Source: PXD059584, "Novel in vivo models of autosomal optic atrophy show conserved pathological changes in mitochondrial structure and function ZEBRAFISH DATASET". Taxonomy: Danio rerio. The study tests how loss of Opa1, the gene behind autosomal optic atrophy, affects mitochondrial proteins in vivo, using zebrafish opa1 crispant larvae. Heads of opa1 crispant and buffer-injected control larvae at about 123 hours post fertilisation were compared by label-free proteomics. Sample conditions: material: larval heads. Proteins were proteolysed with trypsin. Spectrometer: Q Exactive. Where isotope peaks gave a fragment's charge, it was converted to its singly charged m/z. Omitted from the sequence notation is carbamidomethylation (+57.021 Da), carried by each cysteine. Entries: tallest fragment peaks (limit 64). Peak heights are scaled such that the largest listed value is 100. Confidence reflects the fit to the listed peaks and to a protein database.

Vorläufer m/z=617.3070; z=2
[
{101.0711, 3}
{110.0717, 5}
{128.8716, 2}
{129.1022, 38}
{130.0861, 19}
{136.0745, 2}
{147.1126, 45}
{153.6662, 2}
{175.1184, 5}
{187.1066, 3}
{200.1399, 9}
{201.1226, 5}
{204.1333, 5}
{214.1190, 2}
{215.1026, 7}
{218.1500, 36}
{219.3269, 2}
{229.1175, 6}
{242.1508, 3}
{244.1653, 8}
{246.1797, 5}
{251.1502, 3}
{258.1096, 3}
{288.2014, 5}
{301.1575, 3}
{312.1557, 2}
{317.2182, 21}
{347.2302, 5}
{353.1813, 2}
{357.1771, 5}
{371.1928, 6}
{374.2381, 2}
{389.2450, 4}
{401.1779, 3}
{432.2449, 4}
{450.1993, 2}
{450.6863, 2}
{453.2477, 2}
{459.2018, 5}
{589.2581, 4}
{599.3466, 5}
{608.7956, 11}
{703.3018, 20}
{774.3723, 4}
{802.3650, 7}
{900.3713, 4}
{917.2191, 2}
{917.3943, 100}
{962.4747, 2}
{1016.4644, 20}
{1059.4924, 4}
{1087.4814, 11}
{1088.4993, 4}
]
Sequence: RDESTNVDVAK [99%]
Modified residues: none | Calculated mass: 1232.5997 Da | Share of listed intensity explained: 78% | Organism: Danio rerio | Order not shown by the fragments: R1-D2, S4-T5
Annotation: 129.1022 y(1)-H2O, 130.0861 y(1)-NH3, 147.1126 y(1), 187.1066 int(VD-CO), 200.1399 y(2)-H2O, 201.1226 y(2)-NH3, 214.1190 int(NV), 215.1026 int(VD), 218.1500 y(2), 317.2182 y(3), 401.1779 b(3), 432.2449 y(4), 450.1993 b(8)-H2O^2+, 450.6863 b(8)-NH3^2+, 459.2018 b(8)^2+, 589.2581 b(5), 608.7956 precursor-NH3^2+, 703.3018 b(6), 774.3723 a(7), 802.3650 b(7), 900.3713 b(8)-NH3, 917.3943 b(8), 962.4747 y(9), 1016.4644 b(9), 1059.4924 y(10)-H2O